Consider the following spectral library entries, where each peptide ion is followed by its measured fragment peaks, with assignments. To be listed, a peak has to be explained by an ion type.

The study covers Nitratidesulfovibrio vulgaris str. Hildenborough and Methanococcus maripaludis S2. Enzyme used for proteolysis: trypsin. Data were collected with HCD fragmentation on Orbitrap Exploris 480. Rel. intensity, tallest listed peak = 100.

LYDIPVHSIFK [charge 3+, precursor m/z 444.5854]
110.07; 8 [imm(H)]
120.08; 5 [imm(F)]
129.10; 10 [y1-H2O+]
130.09; 5 [y1-NH3+]
136.08; 83 [imm(Y)]
147.11; 17 [y1+]
169.13; 14 [int(PV-CO)]
197.13; 8 [int(PV)]
201.12; 59 [int(SI)]
229.12; 6 [int(DI)]
249.16; 52 [a2+]
251.10; 8 [int(YD-CO)]
277.15; 6 [b2+]
279.10; 31 [int(YD)]
294.18; 11 [y2+]
316.18; 8 [y5++]
334.19; 5 [int(PVH)]
338.18; 4 [int(HSI)]
392.18; 8 [b3+]
405.24; 5 [y7-H2O++]
414.24; 92 [y7++]
421.22; 10 [int(PVHS)]
470.78; 11 [y8++]
494.30; 14 [y4+]
528.30; 4 [y9++]
534.30; 13 [int(PVHSI)]
609.83; 5 [y10++]
613.35; 4 [y5-H2O+]
631.36; 36 [y5+]
681.37; 13 [int(PVHSIF)]
730.43; 18 [y6+]
809.47; 5 [y7-H2O+]
827.48; 100 [y7+]
940.57; 4 [y8+]
1055.59; 4 [y9+]
Confidence in the match: confident

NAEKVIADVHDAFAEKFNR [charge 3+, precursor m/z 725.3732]
102.06; 23 [imm(E)]
110.07; 63 [imm(H)]
120.08; 19 [imm(F)]
158.09; 40 [a2+]
175.12; 21 [y1+]
185.17; 49 [int(VI-CO)]
186.09; 59 [b2+]
213.16; 21 [int(VI)]
315.13; 43 [b3+]
436.23; 17 [y3+]
542.30; 39 [b5+]
564.33; 25 [y4+]
596.80; 49 [b11++]
617.80; 59 [y10++]
632.32; 28 [b12++]
655.38; 16 [b6+]
667.34; 78 [y11++]
693.37; 25 [y5+]
719.70; 45 [parent-NH3+++]
760.37; 48 [y13++]
764.41; 49 [y6+]
816.91; 96 [y14++]
841.45; 38 [b8+]
866.45; 100 [y15++]
911.48; 50 [y7+]
930.50; 54 [y16++]
940.52; 22 [b9+]
982.51; 67 [y8+]
995.02; 25 [y17++]
1097.54; 83 [y9+]
1234.60; 23 [y10+]
Confidence in the match: confident

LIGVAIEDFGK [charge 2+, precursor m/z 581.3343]
102.05; 4 [imm(E)]
120.08; 8 [imm(F)]
129.10; 18 [y1-H2O+]
147.11; 4 [y1+]
157.10; 3 [int(GV)]
157.13; 4 [int(AI-CO)]
185.13; 5 [int(AI)]
199.18; 90 [a2+]
204.14; 5 [y2+]
227.18; 25 [b2+]
228.14; 8 [int(GVA)]
270.18; 3 [int(IGV)]
284.20; 22 [b3+]
341.22; 6 [int(IGVA)]
351.20; 17 [y3+]
429.20; 4 [int(AIED)]
466.23; 15 [y4+]
577.26; 4 [y5-H2O+]
595.27; 18 [y5+]
708.36; 19 [y6+]
779.40; 48 [y7+]
878.47; 8 [y8+]
935.49; 100 [y9+]
1048.57; 8 [y10+]
Confidence in the match: confident